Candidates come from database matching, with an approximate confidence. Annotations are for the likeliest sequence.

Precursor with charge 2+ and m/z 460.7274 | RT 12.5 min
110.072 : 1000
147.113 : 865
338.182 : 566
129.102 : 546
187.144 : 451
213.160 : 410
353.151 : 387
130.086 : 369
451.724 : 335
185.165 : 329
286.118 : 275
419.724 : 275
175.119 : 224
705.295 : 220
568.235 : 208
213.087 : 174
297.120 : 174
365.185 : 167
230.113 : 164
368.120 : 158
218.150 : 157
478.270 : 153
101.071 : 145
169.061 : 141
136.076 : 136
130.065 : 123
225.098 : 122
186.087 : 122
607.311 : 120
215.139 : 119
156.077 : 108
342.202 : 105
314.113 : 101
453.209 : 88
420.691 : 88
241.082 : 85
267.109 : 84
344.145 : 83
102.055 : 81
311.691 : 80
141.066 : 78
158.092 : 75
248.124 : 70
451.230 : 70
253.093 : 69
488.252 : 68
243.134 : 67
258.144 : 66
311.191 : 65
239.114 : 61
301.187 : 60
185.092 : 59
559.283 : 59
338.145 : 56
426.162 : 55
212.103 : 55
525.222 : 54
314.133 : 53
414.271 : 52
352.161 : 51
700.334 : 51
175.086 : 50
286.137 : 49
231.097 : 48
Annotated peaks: 101.071 is a1; 102.055 is E immonium; 129.102 is y1-H2O; 130.086 is y1-NH3; 147.113 is y1; 158.092 is a2; 169.061 is b2-NH3; 186.087 is b2; 218.150 is y2; 297.120 is b3-NH3; 301.187 is y3-CH4SO; 365.185 is y3; 414.271 is y4-CH4SO; 426.162 is b4-NH3; 451.724 is parent-H2O 2+; 478.270 is y4; 607.311 is y5
Best match: QGQELM[+15.9949]AK
Confidence in the match: secure, 99%
Other possibilities: n/a
Elemental formula: C37H65N11O14S
Calculated monoisotopic mass: 919.4433 Da
Mass error: -3.3 ppm
Explained intensity: 33%
Bonds covered: 6 of 7
Protein match: GDH/6PGL endoplasmic bifunctional protein (H6PD, O95479)
Residues: 72-79
Taxon: Homo sapiens
Precursor neutral mass: 919.440 Da
Residues the ladder does not order: Q1-G2

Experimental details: Species of origin: Homo sapiens. The sample: material: saliva; clinical group: healthy; fraction: 3. Digestion: trypsin. Fragmentation method: HCD.